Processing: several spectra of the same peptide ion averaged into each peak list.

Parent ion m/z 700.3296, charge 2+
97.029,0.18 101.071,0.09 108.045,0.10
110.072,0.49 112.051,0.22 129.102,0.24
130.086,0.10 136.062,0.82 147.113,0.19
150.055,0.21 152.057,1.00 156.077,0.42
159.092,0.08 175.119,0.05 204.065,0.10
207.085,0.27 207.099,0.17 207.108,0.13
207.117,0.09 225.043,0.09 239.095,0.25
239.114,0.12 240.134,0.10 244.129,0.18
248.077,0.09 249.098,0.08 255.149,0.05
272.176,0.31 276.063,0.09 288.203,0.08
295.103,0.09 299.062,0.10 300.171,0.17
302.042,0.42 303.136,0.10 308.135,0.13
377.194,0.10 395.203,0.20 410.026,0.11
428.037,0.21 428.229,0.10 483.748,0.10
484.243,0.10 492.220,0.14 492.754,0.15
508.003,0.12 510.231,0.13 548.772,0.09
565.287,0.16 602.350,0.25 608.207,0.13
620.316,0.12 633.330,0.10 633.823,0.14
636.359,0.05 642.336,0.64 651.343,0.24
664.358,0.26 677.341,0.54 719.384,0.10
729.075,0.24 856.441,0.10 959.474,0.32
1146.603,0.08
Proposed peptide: WLQHVKPSST[Phospho]H [uncertain, 50%]; or WLQHVKPSS[Phospho]TH [outside chance, 30%]; or WLQHVKPS[Phospho]STH [outside chance, 20%]
Organism: Escherichia coli
Peak labels (best match): 101.07 = Imm-Q, 110.07 = Imm-H, 156.08 = y1, 159.09 = Imm-W, 239.11 = y2-H3PO4, 272.18 = a2, 300.17 = b2, 428.23 = b3, 510.23 = y5-H3PO4, 565.29 = b4, 608.21 = y5, 636.36 = a5, 651.34 = precursor-H3PO4^2, 664.36 = b5, 1146.60 = b10-H3PO4

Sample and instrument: The sample is from Escherichia coli. Fragmentation mode: HCD.